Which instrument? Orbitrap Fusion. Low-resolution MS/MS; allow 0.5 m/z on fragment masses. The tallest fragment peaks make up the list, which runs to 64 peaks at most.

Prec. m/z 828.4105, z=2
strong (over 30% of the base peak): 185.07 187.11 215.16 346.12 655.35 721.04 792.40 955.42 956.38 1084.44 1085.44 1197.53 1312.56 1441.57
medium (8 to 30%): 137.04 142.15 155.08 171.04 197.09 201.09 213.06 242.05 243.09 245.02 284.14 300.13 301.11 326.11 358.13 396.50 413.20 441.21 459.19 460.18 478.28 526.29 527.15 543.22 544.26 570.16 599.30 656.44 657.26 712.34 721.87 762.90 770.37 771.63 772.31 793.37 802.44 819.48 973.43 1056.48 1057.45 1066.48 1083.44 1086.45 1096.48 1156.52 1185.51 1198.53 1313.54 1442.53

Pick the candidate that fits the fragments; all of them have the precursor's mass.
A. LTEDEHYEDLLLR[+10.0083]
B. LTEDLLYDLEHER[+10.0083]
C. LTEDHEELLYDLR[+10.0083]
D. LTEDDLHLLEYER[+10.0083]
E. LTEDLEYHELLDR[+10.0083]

Choose E, LTEDLEYHELLDR[+10.0083].

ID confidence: 99%
Ions assigned: 185.07 y1; 300.13 y2; 413.20 y3; 526.29 y4; 655.35 y5; 792.40 y6; 955.42 y7; 478.28 y7²⁺; 1084.44 y8; 1197.53 y9; 599.30 y9²⁺; 1312.56 y10; 1441.57 y11; 215.16 b2; 459.19 b4; 1066.48 y8-H2O; 197.09 b2-H2O; 326.11 b3-H2O; 441.21 b4-H2O; 187.11 a2; 544.26 a5; 973.43 a8; 819.48 p-H2O²⁺; 460.18 b4 M+1; 527.15 y4 M+1; 793.37 y6 M+1; 956.38 y7 M+1; 1085.44 y8 M+1; 1198.53 y9 M+1; 1313.54 y10 M+1; 1442.53 y11 M+1